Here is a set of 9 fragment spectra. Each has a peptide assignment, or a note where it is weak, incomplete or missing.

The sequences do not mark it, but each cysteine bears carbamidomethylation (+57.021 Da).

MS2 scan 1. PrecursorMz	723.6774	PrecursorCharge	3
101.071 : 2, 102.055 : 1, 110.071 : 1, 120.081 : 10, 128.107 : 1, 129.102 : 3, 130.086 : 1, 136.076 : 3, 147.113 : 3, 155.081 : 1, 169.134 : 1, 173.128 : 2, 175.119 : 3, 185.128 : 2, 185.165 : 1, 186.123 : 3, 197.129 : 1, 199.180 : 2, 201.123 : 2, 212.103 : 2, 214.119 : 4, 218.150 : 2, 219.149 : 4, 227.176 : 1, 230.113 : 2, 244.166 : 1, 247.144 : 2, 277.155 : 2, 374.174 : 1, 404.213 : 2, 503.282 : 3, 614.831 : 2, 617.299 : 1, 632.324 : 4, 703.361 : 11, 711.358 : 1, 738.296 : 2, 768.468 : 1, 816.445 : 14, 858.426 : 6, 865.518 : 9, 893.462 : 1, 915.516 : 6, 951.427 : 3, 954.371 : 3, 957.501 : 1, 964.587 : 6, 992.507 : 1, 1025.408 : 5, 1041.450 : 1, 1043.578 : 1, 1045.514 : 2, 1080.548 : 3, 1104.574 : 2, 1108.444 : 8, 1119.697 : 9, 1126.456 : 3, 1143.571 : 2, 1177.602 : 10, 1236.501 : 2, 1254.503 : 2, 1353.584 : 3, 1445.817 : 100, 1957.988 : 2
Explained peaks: y1 +K at 147.11, y2 +A at 218.15, y4 +GE at 404.21, y5 +V at 503.28, y6 +E at 632.32, y7 +A at 703.36, y8 +L at 816.45, y9 +V at 915.52, y10 +Q at 1043.58, b3 +LPM(+31.99) at 374.17, b6 +FGC at 738.30, b8 +TD at 954.37, b9 +A at 1025.41, b10 +T at 1126.46, b11 +Q at 1254.50, b12 +V at 1353.58, y1-H2O at 129.10, y1-NH3 at 130.09, y2-NH3 at 201.12, b10-H2O at 1108.44, b11-H2O at 1236.50, Q immonium at 101.07, E immonium at 102.06, F immonium at 120.08
Peptide: LPM(+31.99)FGCTDATQVLAEVGEAK
Conf.: 85%
Formula: C92H149N23O33S2 | Precursor error: -1.2 ppm | Explained intensity: 32% | Protein match: Ribulose bisphosphate carboxylase small subunit, chloroplastic (LOC107771723, Q84QE5) | Order taken from the database: L1-M3, F4-C6, T7-D8, G17-E18

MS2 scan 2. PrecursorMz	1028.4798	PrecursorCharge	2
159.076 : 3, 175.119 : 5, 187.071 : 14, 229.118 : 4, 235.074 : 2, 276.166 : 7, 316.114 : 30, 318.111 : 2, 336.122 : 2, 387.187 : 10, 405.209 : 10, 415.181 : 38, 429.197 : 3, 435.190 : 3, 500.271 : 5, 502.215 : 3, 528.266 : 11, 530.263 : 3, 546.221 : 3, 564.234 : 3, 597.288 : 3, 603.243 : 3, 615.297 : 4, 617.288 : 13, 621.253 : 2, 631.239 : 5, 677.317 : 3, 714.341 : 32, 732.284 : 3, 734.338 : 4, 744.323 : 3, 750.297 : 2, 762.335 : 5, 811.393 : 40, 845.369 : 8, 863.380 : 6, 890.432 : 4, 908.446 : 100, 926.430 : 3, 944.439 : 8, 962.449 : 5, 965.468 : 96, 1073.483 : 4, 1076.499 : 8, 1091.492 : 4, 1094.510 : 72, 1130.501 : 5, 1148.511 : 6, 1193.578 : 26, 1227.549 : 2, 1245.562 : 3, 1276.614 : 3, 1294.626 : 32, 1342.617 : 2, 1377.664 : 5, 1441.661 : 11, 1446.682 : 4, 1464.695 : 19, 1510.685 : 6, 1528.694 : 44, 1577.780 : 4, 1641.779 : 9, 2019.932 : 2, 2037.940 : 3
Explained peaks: y1 +R at 175.12, y3 +E(+14.02)S at 405.21, y5 +PD at 617.29, y6 +P at 714.34, y7 +P at 811.39, y8 +P at 908.45, y9 +G at 965.47, y10 +E at 1094.51, y11 +V at 1193.58, y11^2 at 597.29, y12 +T at 1294.63, y13 +M(+15.99) at 1441.66, y14 +S at 1528.69, y15 +I at 1641.78, b2 +GE at 187.07, b3 +E at 316.11, b4 +V at 415.18, b5 +I at 528.27, b6 +S at 615.30, b7 +M(+15.99) at 762.34, b8 +T at 863.38, b9 +V at 962.45, b10 +E at 1091.49, b11 +G at 1148.51, b12 +P at 1245.56, b13 +P at 1342.62, y8-H2O at 890.43, y10-H2O at 1076.50, y12-H2O at 1276.61, y13-CH4SO at 1377.66, y14-CH4SO at 1464.70, y14-H2O at 1510.69, y15-CH4SO at 1577.78, b7-H2O at 744.32, b8-H2O at 845.37, b9-H2O at 944.44, b10-H2O at 1073.48, b11-H2O at 1130.50, b12-H2O at 1227.55, a2 at 159.08, a4 at 387.19, a5 at 500.27, a7 at 734.34, internal-EV at 229.12, internal-SM(+15.99) at 235.07, internal-SM(+15.99)T-H2O at 318.11, internal-SM(+15.99)T at 336.12, internal-SM(+15.99)TV at 435.19
Peptide: GEEVISM(+15.99)TVEGPPPPDE(+14.02)SR
Conf.: 80%
Not ruled out: GEEVISM(+15.99)TVEGPPPPDESR(+14.02) (confidence 5%)
The site of the modification is ambiguous.

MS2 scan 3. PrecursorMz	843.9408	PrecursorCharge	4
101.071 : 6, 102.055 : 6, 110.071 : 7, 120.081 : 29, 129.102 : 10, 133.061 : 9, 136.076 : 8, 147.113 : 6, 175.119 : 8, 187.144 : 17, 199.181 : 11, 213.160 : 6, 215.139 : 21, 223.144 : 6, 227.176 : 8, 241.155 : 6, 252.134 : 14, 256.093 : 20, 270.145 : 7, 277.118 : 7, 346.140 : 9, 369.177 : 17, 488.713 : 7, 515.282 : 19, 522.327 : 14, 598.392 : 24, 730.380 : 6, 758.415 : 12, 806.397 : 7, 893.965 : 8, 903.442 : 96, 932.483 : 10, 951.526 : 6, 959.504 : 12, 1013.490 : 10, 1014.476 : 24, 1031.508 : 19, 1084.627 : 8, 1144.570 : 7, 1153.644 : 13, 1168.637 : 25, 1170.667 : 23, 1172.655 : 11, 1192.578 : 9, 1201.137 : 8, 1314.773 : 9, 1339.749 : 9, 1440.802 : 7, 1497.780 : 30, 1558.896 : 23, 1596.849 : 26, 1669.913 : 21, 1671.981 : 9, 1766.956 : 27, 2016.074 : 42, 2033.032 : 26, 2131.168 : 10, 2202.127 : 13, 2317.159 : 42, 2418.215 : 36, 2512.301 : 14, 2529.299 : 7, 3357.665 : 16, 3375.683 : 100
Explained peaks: y1 +K at 147.11, y8 at 806.40, y9 +P at 903.44, y10 +Q at 1031.51, b2 +(+26.02)-IT at 241.16, b14 at 1497.78, b15 +V at 1596.85, b17 +IG at 1766.96, y1-H2O at 129.10, y10-H2O at 1013.49, y10-NH3 at 1014.48, b2-H2O at 223.14, b5-H2O at 522.33, a2 at 213.16, Q immonium at 101.07, E immonium at 102.06, F immonium at 120.08
Peptide: (+26.02)-ITLSVTQSKPETGEVIGVFESIQPSDTDLGAK
Conf.: 35%

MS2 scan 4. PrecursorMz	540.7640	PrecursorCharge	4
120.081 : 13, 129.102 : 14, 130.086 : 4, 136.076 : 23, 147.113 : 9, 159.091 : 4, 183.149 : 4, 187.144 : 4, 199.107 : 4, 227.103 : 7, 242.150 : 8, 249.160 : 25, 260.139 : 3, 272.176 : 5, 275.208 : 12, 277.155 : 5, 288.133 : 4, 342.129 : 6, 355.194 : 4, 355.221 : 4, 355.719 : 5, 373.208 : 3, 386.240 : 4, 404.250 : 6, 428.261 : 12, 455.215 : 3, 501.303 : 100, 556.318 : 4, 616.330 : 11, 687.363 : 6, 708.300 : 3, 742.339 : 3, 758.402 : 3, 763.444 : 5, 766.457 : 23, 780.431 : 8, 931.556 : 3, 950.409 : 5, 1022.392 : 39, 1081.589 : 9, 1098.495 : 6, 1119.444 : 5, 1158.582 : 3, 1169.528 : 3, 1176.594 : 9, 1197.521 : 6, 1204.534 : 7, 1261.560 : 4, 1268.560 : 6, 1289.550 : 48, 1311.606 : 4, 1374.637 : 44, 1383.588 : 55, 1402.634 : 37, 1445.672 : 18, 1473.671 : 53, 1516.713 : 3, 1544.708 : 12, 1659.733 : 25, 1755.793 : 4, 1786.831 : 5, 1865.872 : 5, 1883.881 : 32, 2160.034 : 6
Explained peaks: y1 +K at 147.11, y2 +K at 275.21, y3 +E at 404.25, y4 +P at 501.30, y5 +D at 616.33, y6 +A at 687.36, y7 +A at 758.40, y17 at 1786.83, y18 +P at 1883.88, b2 +LY at 277.16, b9 at 1022.39, b10 +P at 1119.44, b12 +LG at 1289.55, b13 +L at 1402.63, b14 +A at 1473.67, b15 +A at 1544.71, b16 +D at 1659.73, y1-H2O at 129.10, y1-NH3 at 130.09, y3-H2O at 386.24, y4-H2O^2 at 242.15, y18-H2O at 1865.87, a2 at 249.16, a12 at 1261.56, a13 at 1374.64, a14 at 1445.67, a15 at 1516.71, prec at 2160.03, internal-PE-CO at 199.11, internal-PE at 227.10, internal-DPE at 342.13, F immonium at 120.08, Y immonium at 136.08
Peptide: LYPGGSFFDPLGLAADPEKK, carrying a calcium ion in place of two protons (+37.947 Da) at an undetermined site
Conf.: 90%

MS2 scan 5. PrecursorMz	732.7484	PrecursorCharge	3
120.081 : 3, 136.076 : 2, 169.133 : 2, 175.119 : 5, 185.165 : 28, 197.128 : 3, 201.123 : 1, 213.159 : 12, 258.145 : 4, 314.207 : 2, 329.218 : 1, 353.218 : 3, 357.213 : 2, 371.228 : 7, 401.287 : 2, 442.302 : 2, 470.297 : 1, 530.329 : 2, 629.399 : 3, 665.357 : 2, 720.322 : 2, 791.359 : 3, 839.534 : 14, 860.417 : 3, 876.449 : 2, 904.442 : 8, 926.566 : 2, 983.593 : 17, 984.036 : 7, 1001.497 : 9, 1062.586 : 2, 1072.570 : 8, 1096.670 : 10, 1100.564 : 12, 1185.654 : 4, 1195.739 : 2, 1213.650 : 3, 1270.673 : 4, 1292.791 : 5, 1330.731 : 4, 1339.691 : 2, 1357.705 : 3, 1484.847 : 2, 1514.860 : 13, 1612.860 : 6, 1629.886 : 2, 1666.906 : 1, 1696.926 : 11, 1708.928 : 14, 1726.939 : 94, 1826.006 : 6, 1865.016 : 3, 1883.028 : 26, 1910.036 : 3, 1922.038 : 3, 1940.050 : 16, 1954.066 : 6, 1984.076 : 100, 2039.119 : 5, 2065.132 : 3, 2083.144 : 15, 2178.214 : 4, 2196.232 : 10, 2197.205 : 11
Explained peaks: y1 +R at 175.12, y3 +LL at 401.29, y4 +E at 530.33, y5 +V at 629.40, y7 +PL at 839.53, y8 +S at 926.57, y9 +G at 983.59, y10 +I at 1096.67, y11 +V at 1195.74, y12 +P at 1292.79, y15 +D(+37.95)AI at 1629.89, y16 +P at 1726.94, y17 +V at 1826.01, y18 +G at 1883.03, y19 +T at 1984.08, y20 +V at 2083.14, b2 +IV at 213.16, b3 +T at 314.21, b4 +G at 371.23, b5 +V at 470.30, b7 +PD(+37.95) at 720.32, b8 +A at 791.36, b9 +I at 904.44, b10 +P at 1001.50, b11 +V at 1100.56, b12 +I at 1213.65, b13 +G at 1270.67, b14 +S at 1357.71, b17 +PLV at 1666.91, y15-NH3 at 1612.86, y16-H2O at 1708.93, y18-H2O at 1865.02, y19-NH3^2 at 984.04, y20-H2O at 2065.13, b4-H2O at 353.22, b14-H2O at 1339.69, a2 at 185.17, a5 at 442.30, a9 at 876.45, a11 at 1072.57, a12 at 1185.65, prec at 2196.23, internal-VP-CO at 169.13, internal-VP at 197.13, internal-VT at 201.12, internal-VTG at 258.15, internal-VTGV at 357.21
Peptide: IVTGVPDAIPVIGSPLVELLR, carrying a calcium ion in place of two protons (+37.947 Da) at an undetermined site
Conf.: 90%

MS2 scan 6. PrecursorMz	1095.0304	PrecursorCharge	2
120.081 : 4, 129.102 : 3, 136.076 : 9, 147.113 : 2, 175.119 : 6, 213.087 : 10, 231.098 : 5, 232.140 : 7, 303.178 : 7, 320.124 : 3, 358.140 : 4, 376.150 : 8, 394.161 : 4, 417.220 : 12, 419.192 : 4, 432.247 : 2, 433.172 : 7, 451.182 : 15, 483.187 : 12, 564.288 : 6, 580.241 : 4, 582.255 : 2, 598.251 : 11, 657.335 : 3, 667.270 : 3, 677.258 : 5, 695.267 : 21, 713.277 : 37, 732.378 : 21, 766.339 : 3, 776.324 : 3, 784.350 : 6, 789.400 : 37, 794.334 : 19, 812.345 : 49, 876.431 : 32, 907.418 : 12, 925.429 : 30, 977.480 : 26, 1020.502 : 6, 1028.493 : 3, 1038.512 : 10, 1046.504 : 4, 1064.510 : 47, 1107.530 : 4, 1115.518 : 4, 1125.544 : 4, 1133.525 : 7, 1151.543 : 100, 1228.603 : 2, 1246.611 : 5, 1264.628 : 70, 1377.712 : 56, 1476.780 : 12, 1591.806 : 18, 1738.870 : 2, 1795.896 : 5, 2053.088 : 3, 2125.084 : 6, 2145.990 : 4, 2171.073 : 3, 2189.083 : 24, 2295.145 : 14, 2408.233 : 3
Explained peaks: y1 +R at 175.12, y2 +G at 232.14, y3 +A at 303.18, y4 +N at 417.22, y5 +F at 564.29, y7 +PA at 732.38, y8 +G at 789.40, y9 +S at 876.43, y10 +T at 977.48, y11 +S at 1064.51, y12 +S at 1151.54, y13 +L at 1264.63, y14 +L at 1377.71, y15 +V at 1476.78, y16 +D at 1591.81, y17 +F at 1738.87, y18 +G at 1795.90, b2 +(+42.01)-TS at 231.10, b3 +Y at 394.16, b4 +G at 451.18, b5 +F at 598.25, b6 +D at 713.28, b7 +V at 812.35, b8 +L at 925.43, b9 +L at 1038.51, b10 +S at 1125.54, y11-H2O at 1046.50, y12-H2O at 1133.53, y13-H2O at 1246.61, b2-H2O at 213.09, b3-H2O at 376.15, b4-H2O at 433.17, b5-H2O at 580.24, b6-H2O at 695.27, b7-H2O at 794.33, b8-H2O at 907.42, b9-H2O at 1020.50, b10-H2O at 1107.53, a7 at 784.35, internal-GFD at 320.12, internal-GFDV at 419.19, internal-YGFD at 483.19, F immonium at 120.08, Y immonium at 136.08
Peptide: (+42.01)-TSYGFDVLLSSTSGPAFNAGR
Conf.: 50%

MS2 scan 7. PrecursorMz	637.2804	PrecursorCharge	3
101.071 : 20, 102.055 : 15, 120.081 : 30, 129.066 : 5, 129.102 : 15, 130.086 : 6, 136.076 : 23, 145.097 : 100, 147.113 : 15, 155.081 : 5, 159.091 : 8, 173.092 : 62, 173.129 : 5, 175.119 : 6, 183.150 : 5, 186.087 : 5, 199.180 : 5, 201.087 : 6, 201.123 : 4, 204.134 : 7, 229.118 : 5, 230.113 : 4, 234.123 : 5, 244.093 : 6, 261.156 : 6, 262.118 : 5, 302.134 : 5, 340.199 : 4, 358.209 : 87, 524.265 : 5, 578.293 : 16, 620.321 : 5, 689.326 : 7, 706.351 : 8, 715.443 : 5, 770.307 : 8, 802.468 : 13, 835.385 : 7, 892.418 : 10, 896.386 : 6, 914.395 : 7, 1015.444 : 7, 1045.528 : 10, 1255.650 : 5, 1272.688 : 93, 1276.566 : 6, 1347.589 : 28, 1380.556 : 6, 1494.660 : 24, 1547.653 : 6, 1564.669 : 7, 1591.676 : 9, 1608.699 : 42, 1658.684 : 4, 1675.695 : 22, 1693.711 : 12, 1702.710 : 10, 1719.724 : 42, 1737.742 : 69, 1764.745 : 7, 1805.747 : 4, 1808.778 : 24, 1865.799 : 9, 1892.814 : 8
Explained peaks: y1 +K at 147.11, y2 +G at 204.13, y3 +G at 261.16, y4 +P at 358.21, y6 +GY at 578.29, y7 +Q at 706.35, y9 +GE(+21.98) at 914.40, y10 +T at 1015.44, y12 +NF at 1276.57, y13 +A at 1347.59, y14 +F at 1494.66, y15 +N at 1608.70, y16 +E at 1737.74, y17 +A at 1808.78, b2 +TA at 173.09, b3 +E at 302.13, y1-H2O at 129.10, y1-NH3 at 130.09, y4-H2O at 340.20, y7-NH3 at 689.33, y9-H2O at 896.39, y15-NH3 at 1591.68, y16-H2O at 1719.72, b2-H2O at 155.08, a2 at 145.10, internal-AN at 186.09, internal-AE at 201.09, internal-NF-CO at 234.12, internal-EN at 244.09, internal-NF at 262.12, Q immonium at 101.07, E immonium at 102.06, F immonium at 120.08, Y immonium at 136.08
Peptide: TAENFANFTGEQGYPGGK with a sodium ion in place of a proton (+21.982 Da); the site is not settled
Conf.: 90%

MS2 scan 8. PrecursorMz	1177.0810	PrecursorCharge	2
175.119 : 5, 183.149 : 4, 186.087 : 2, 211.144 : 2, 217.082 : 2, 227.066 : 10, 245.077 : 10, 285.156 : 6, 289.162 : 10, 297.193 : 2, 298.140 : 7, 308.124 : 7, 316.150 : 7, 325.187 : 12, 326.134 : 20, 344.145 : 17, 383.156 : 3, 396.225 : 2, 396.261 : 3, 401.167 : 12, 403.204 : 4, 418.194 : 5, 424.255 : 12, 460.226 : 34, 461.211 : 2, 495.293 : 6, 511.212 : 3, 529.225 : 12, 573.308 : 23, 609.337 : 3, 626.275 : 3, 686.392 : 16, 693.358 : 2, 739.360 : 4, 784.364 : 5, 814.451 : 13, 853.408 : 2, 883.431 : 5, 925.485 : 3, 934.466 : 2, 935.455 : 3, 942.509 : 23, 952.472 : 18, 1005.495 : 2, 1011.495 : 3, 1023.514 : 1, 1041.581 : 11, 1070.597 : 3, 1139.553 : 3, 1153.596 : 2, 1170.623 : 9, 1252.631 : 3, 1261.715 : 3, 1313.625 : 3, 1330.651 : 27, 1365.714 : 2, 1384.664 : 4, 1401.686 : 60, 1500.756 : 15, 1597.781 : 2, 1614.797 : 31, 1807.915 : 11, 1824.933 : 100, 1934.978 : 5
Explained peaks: y1 +R at 175.12, y2 +N at 289.16, y3 +N at 403.20, y4 +G at 460.23, y5 +L at 573.31, y6 +L at 686.39, y7 +Q at 814.45, y8 +Q at 942.51, y9 +V at 1041.58, y10 +E at 1170.62, y11 +C at 1330.65, y12 +A at 1401.69, y13 +V at 1500.76, y14 +N at 1614.80, y16 +PI at 1824.93, b2 +(+42.01)-DS at 245.08, b3 +V at 344.15, b4 +G at 401.17, b5 +Q at 529.23, b6 +P at 626.28, b7 +I at 739.36, b8 +N at 853.41, b9 +V at 952.47, b10 +A at 1023.51, y8-NH3 at 925.49, y10-NH3 at 1153.60, y11-NH3 at 1313.63, y12-NH3 at 1384.66, y14-NH3 at 1597.78, y16-NH3 at 1807.92, y17-H2O at 1934.98, b2-H2O at 227.07, b3-H2O at 326.13, b4-H2O at 383.16, b5-H2O at 511.21, b9-H2O at 934.47, a2 at 217.08, a3 at 316.15, internal-PI-CO at 183.15, internal-GQ at 186.09, internal-PI at 211.14, internal-VGQ at 285.16, internal-PIN at 325.19, internal-GQPI at 396.23, internal-PINV at 424.26, internal-PINVA at 495.29
Peptide: (+42.01)-DSVGQPINVACEVQQLLGNNR
Conf.: 80%

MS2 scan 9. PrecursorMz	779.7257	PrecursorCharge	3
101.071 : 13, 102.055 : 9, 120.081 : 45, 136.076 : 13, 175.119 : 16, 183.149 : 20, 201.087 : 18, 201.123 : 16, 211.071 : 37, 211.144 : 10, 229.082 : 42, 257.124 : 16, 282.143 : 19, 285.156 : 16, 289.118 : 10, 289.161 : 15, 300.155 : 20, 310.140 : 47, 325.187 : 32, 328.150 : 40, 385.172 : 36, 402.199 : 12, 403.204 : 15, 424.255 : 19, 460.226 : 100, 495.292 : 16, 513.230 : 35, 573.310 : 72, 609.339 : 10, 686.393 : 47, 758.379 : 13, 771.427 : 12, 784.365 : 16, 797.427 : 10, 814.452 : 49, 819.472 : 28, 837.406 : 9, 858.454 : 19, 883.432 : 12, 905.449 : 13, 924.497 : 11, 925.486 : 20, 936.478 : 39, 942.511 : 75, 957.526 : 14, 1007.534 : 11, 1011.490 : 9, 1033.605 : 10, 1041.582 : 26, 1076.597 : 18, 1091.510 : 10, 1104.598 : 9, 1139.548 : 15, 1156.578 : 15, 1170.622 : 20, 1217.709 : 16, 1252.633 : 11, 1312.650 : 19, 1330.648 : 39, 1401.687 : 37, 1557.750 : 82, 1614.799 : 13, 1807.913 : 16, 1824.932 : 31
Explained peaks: y1 +R at 175.12, y2 +N at 289.16, y3 +N at 403.20, y4 +G at 460.23, y5 +L at 573.31, y6 +L at 686.39, y7 +Q at 814.45, y8 +Q at 942.51, y9 +V at 1041.58, y10 +E at 1170.62, y11 +C at 1330.65, y12 +A at 1401.69, y14 +NV at 1614.80, y16 +PI at 1824.93, b2 +(+26.02)-DS at 229.08, b3 +V at 328.15, b4 +G at 385.17, b5 +Q at 513.23, b8 +PIN at 837.41, b9 +V at 936.48, y7-NH3 at 797.43, y8-NH3 at 925.49, y11-H2O at 1312.65, y16-NH3 at 1807.91, b2-H2O at 211.07, b3-H2O at 310.14, a2 at 201.09, a3 at 300.16, internal-PI-CO at 183.15, internal-PI at 211.14, internal-QQ at 257.12, internal-VGQ at 285.16, internal-PIN at 325.19, internal-PINV at 424.26, internal-PINVA at 495.29, Q immonium at 101.07, E immonium at 102.06
Peptide: (+26.02)-DSVGQPINVACEVQQLLGNNR
Conf.: 90%
Precursor error: +0.4 ppm | Explained intensity: 70% | Order taken from the database: D1-S2, P6-I7

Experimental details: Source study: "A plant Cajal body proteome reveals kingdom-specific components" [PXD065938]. Organism(s): Nicotiana benthamiana. Digestion: trypsin. Processing: isotope clusters collapsed and converted to charge 1; other peaks left as measured.